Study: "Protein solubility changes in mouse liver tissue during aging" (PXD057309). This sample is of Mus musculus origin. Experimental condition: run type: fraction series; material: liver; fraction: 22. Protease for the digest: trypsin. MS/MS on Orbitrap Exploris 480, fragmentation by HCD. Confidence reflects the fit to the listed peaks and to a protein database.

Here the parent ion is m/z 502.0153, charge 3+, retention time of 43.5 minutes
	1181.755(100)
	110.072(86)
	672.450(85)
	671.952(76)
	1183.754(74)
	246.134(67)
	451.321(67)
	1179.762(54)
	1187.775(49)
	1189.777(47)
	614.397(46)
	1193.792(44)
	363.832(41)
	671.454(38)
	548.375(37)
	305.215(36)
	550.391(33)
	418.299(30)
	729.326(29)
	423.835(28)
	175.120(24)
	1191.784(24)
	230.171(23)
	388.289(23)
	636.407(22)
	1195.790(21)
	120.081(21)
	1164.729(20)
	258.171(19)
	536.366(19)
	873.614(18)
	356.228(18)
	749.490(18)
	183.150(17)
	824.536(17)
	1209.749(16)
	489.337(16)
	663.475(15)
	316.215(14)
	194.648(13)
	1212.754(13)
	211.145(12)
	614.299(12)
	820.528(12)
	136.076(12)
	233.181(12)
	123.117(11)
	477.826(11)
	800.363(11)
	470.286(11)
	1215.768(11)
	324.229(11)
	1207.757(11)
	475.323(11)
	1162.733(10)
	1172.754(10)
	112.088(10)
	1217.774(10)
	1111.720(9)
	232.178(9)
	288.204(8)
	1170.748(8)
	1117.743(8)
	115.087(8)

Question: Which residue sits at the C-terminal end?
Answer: Lysine, written K.

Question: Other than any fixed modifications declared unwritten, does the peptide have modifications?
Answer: Yes, the peptide has a TMTpro tag on the N-terminus and a TMTpro tag on K8.

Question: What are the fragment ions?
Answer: y1 451.321, y2 550.391, y3 663.475, y5 873.614, b1 418.299, b2 475.323, b3^2+ 316.215, b6^2+ 477.826, b3-NH3 614.397, b4-NH3^2+ 356.228, b5-NH3 824.536, imm R-NH3 112.088, cleaved tag 305.215

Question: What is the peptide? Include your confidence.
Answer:
  (tmtpro)-LGRPLLVK(tmtpro) (very strong)